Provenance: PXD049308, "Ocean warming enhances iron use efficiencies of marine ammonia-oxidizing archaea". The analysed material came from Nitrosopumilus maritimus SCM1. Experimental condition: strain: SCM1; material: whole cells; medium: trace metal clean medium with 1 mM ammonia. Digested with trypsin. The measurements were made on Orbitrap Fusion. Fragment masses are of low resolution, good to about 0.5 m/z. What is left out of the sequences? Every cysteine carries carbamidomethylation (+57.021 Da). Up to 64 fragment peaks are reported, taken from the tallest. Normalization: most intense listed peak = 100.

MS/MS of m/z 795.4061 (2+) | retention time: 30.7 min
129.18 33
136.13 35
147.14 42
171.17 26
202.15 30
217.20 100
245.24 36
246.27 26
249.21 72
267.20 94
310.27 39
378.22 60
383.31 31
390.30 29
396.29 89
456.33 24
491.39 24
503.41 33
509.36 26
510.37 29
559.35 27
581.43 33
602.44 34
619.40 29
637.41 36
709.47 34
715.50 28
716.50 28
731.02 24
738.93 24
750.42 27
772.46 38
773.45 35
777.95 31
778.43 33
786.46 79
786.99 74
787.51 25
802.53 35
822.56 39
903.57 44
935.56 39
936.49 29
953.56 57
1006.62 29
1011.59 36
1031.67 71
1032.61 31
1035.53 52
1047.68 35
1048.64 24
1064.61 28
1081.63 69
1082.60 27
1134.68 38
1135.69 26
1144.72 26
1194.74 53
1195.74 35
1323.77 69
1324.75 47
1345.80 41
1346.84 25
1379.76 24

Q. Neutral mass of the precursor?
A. Take the m/z, subtract 1.00728, multiply what remains by 2, and you get 1588.798 Da.

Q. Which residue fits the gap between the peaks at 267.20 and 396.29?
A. The gap amounts to 129.09; the matching residue is glutamate (E) at residue mass 129.04.

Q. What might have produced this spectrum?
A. EHELQMLQASLYK (0.99)

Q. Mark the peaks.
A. 267.20 b2 | 396.29 b3 | 786.46 precursor-H2O^2 | 249.21 b2-H2O | 1081.63 y9 | 1323.77 y11 | 378.22 b3-H2O | 953.56 y8 | 1194.74 y10 | 1324.75 y11 isotope | 147.14 y1 | 310.27 y2 | 822.56 y7 | 637.41 b5 | 136.13 Imm-Y | 1195.74 y10 isotope | 709.47 y6 | 129.18 y1-H2O | 581.43 y5 | 619.40 b5-H2O | 510.37 y4 | 1064.61 y9-NH3 | 750.42 b6-H2O | 1082.60 y9 isotope | 509.36 b4 | 491.39 b4-H2O | 731.02 y12^2

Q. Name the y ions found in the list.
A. y1, y2, y4, y5, y6, y7, y8, y9, y10, y11 and y12.

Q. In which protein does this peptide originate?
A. GTP cyclohydrolase III (gch3, A9A632), residues 24 to 36.

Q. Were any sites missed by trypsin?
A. It has none.

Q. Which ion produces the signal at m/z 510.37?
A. m/z 510.37 is y4: the last 4 residues (SLYK), charge 1+.